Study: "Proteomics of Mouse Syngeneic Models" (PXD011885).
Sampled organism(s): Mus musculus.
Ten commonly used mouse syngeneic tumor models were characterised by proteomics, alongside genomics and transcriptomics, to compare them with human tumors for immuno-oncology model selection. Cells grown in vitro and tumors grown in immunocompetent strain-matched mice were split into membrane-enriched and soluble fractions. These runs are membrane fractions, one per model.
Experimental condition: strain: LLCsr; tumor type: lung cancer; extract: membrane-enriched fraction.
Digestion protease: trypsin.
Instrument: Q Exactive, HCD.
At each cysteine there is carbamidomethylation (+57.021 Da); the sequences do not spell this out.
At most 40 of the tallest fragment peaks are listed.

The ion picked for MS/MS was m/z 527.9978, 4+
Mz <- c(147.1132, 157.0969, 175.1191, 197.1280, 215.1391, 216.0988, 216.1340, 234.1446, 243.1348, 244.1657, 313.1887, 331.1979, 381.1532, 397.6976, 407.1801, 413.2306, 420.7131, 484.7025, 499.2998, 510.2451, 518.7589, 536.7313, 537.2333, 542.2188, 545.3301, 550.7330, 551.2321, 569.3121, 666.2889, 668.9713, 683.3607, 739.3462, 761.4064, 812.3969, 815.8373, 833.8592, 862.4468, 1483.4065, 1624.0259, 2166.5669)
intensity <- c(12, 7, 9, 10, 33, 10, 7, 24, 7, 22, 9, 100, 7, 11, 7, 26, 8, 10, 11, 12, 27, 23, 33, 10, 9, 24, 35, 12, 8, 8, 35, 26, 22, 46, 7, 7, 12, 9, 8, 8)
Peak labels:
147.1132 y1 +K
234.1446 y2 +S
331.1979 y3 +P
545.3301 y5 +TL
761.4064 y7 +SE
862.4468 y8 +T
381.1532 b3 +NEH
550.7330 b9 2+
216.1340 y2-H2O
313.1887 y3-H2O
157.0969 y3-H2O 2+
542.2188 b9-NH3 2+
216.0988 a2
Peptide candidates:
- NEHHHGHNHFTSETLPSK [0.90]
Chemical formula: C90H129N31O29
Mass error: +2.3 ppm
Explained intensity: 35%
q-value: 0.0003
Organism: Mus musculus
Observed mass: 2107.962 Da